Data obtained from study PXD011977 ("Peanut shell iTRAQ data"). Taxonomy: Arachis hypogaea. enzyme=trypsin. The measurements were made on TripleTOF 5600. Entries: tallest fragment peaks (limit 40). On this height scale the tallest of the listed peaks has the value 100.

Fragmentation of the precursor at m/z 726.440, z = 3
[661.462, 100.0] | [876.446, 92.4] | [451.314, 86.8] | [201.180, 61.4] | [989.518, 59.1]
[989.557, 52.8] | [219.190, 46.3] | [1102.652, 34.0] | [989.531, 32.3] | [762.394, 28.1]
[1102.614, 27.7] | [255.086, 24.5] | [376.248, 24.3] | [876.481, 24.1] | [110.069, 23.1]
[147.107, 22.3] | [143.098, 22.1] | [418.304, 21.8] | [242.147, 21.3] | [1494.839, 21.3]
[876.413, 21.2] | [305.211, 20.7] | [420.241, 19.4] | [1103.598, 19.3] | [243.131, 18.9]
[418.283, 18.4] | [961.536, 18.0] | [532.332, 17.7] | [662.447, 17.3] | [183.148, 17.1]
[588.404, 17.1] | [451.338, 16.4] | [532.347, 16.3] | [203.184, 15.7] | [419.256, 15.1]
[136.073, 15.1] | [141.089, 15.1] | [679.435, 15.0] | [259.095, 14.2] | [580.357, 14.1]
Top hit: [iTRAQ8plex]-LNDDNLLLSTLPLK[iTRAQ8plex] (confidence 0.99)
Modifications: an iTRAQ 8-plex tag on the N-terminus and an iTRAQ 8-plex tag on K14
Theoretical neutral mass: 2176.2928 Da
Stretches of unproven order: L8-L11, P12-L13
Fragment matches:
[661.462, 100.0] y3 | [876.446, 92.4] b5 | [451.314, 86.8] y1 | [201.180, 61.4] none | [989.518, 59.1] b6
[989.557, 52.8] none | [219.190, 46.3] none | [1102.652, 34.0] none | [989.531, 32.3] none | [762.394, 28.1] b4
[1102.614, 27.7] b7 | [255.086, 24.5] none | [376.248, 24.3] none | [876.481, 24.1] none | [110.069, 23.1] none
[147.107, 22.3] none | [143.098, 22.1] none | [418.304, 21.8] b1 | [242.147, 21.3] none | [1494.839, 21.3] none
[876.413, 21.2] none | [305.211, 20.7] none | [420.241, 19.4] none | [1103.598, 19.3] none | [243.131, 18.9] none
[418.283, 18.4] none | [961.536, 18.0] a6 | [532.332, 17.7] b2 | [662.447, 17.3] none | [183.148, 17.1] none
[588.404, 17.1] none | [451.338, 16.4] none | [532.347, 16.3] none | [203.184, 15.7] none | [419.256, 15.1] none
[136.073, 15.1] none | [141.089, 15.1] none | [679.435, 15.0] none | [259.095, 14.2] none | [580.357, 14.1] none